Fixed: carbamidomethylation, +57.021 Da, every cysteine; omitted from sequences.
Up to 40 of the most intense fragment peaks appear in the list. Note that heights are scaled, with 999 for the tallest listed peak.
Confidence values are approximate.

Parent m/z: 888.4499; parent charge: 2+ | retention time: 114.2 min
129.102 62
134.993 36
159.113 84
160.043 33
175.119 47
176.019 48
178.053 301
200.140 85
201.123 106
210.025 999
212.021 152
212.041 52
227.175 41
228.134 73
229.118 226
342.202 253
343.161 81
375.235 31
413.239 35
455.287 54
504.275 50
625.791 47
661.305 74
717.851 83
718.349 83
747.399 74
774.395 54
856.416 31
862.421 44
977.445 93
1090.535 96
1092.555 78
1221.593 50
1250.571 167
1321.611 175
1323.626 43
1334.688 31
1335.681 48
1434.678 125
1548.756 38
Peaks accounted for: 175.119 [y1], 375.235 [y3], 504.275 [y4], 747.399 [y6], 862.421 [y7], 977.445 [y8], 1090.535 [y9], 1250.571 [y10], 625.791 [y10²⁺], 1321.611 [y11], 661.305 [y11²⁺], 1434.678 [y12], 717.851 [y12²⁺], 774.395 [y13²⁺], 229.118 [b2], 342.202 [b3], 455.287 [b4], 201.123 [a2], 227.175 [int LI], 718.349 [y12²⁺ M+1]
Candidate: DLILACLDDKDESIR
Confidence: high
PTMs: only the fixed ones
Chemical formula: C74H126N20O28S
Explained intensity: 45%
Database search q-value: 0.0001
Precursor neutral mass: 1774.885 Da
Order not shown by the fragments: D1-L2, K10-D11, S13-I14

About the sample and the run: Species sampled: Drosophila melanogaster. The sample: material: whole adult flies; extract: anti-GFP immunoprecipitate. The sample was digested using trypsin. Acquisition instrument: Q Exactive.